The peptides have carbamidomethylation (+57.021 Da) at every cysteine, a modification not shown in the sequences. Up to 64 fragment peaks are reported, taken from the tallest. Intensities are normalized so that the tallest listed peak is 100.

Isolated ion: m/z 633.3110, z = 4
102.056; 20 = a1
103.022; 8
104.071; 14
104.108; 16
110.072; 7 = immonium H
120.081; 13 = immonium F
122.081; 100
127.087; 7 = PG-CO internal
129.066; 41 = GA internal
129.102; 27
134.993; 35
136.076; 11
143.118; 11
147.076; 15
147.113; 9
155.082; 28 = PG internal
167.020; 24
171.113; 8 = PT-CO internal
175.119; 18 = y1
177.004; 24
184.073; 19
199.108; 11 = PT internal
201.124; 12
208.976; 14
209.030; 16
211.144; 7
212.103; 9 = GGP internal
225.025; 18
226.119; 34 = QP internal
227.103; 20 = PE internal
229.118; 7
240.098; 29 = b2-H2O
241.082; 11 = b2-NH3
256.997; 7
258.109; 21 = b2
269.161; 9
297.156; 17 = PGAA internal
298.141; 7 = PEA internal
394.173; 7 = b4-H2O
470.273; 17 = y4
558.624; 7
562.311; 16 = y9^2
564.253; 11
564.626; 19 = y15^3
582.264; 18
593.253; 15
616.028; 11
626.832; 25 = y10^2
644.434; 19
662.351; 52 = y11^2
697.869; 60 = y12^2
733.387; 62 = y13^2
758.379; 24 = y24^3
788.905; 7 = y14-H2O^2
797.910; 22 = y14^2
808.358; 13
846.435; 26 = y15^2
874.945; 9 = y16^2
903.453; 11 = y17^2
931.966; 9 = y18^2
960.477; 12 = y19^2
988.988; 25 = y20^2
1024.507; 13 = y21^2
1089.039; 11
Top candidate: EQPGAAGGGGGPEAAAENVFHRPPTR - 99%
PTMs: none
Molecular formula: C107H164N36O36
Precursor error: +1.6 ppm
Bond coverage: 16 of 25
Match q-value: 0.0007

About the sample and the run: The sample derives from Macrostomum lignano. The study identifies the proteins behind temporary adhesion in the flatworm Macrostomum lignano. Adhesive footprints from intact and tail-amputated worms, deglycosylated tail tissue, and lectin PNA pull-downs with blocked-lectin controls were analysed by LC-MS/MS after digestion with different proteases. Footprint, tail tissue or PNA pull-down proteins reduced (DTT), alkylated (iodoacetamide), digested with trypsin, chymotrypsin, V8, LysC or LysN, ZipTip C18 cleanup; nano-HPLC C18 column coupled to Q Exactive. Enzyme: trypsin. Mass spectrometer Q Exactive, fragmentation HCD.